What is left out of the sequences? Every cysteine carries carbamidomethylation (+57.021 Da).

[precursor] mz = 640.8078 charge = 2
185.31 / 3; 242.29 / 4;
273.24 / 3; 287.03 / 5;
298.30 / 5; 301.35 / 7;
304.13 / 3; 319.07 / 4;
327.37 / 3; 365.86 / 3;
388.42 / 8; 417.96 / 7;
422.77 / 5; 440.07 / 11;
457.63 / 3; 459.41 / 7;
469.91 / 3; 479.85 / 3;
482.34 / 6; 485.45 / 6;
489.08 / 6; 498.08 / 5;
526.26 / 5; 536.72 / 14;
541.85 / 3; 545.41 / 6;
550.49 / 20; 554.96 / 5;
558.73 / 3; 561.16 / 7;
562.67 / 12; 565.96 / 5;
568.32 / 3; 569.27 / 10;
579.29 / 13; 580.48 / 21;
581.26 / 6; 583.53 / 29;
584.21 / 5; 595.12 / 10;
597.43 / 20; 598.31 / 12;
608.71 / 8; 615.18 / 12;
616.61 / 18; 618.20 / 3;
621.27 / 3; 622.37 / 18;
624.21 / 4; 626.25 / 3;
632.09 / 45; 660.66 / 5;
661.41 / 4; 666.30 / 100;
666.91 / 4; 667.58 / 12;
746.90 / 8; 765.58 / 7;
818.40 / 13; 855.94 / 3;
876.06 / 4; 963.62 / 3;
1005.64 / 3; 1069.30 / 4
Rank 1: DGNQTVPHLHY
ID confidence: secure, 99%
Modifications: none; Calculated mass: 1279.5945 Da; Mass error: +5.1 ppm; Cleavages seen: 6 of 10; From protein: HIT-like protein (ACWI_25090, A0A1F2PER1); Residues: 91-101; Organism: Acetobacterium wieringae; Observed mass: 1279.601 Da; Cleavage: one end was not made by the enzyme
What each peak is: b_3 at 287.03, y_2 at 319.07, b_10(2+) at 550.49, y_4 at 569.27, y_10(2+) at 583.53, b_6-H2O at 597.43, b_6 at 615.18, p-H2O(2+) at 632.09, y_5 at 666.30

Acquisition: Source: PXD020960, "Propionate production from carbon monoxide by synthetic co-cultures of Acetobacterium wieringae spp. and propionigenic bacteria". Species in the dataset: Acetobacterium wieringae and Anaerotignum neopropionicum DSM 3847. Conditions of this sample: strain: Acetobacterium wieringae strain JM + Anaerotignum neopropionicum DSM 3847; material: cell pellet; treatment: carbon monoxide with 20 mM acetate; medium: basal medium with 1 mM formate, 0.1 g/L yeast extract, 20 mM acetate, CO/N2/CO2 (50:30:20) headspace; time: day 15; extract: SDS lysate, in-gel trypsin digest; fraction: gel slice 4. Protein cleavage by trypsin. Mass spectrometer LTQ Orbitrap, fragmentation CID. Fragments were measured at unit resolution, so match them within 0.5 m/z.